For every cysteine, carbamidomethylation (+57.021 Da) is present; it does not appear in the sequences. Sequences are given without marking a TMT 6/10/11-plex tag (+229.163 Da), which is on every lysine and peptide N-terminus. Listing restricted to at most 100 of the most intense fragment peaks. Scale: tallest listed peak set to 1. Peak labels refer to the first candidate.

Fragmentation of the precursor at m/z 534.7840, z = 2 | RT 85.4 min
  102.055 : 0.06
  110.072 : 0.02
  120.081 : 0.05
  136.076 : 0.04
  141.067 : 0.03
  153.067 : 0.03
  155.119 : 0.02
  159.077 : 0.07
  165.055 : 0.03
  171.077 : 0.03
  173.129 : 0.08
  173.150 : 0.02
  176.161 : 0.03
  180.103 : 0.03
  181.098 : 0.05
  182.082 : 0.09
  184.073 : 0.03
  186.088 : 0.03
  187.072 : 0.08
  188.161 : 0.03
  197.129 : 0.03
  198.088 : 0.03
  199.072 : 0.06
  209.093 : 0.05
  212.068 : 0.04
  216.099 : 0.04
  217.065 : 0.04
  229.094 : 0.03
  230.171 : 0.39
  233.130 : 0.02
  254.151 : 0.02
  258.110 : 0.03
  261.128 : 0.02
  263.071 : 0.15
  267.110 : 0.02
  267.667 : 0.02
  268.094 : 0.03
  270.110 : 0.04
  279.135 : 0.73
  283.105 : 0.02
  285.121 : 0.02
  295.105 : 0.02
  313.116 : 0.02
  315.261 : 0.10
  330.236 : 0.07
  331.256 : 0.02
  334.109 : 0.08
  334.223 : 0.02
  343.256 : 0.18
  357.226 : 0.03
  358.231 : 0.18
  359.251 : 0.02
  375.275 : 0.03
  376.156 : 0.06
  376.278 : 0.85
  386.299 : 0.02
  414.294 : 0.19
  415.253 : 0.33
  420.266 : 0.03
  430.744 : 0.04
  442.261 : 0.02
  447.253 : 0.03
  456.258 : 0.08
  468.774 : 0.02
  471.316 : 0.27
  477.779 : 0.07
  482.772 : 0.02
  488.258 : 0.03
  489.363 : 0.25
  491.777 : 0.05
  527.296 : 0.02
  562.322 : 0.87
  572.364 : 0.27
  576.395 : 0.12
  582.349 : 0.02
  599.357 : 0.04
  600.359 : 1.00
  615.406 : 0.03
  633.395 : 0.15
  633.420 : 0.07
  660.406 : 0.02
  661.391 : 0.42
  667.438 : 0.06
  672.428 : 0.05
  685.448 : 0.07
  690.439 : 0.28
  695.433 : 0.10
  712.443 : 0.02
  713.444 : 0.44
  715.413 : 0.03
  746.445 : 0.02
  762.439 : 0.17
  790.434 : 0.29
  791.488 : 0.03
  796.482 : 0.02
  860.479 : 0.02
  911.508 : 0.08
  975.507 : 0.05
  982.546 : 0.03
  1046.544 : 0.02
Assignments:
* 102.06 = imm(E)
* 120.08 = imm(F)
* 136.08 = imm(Y)
* 182.08 = y1
* 230.17 = tag ion
* 279.14 = y2
* 330.24 = a1
* 358.23 = b1
* 415.25 = b2
* 562.32 = b3
* 633.40 = a4
* 661.39 = b4
* 762.44 = a5
* 790.43 = b5
Candidates, best first: {"QGFVEPY": 0.95}
Elemental formula: C48[13C]4H74N9[15N]O14; Calculated mass: 1067.5491 Da; Matched intensity: 37%; Bond coverage: 6 of 6; Taxon: Desulfitobacterium hafniense; Peptide ends: one end was not made by the enzyme

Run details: Organism of origin: Desulfitobacterium hafniense DCB-2. Sample details: strain: DCB-2; material: cells; extract: OFF-Gel peptide fraction; fraction: 01. Proteins were cut into peptides with trypsin. For these measurements the instrument was Orbitrap Fusion Lumos and fragmentation was done by HCD.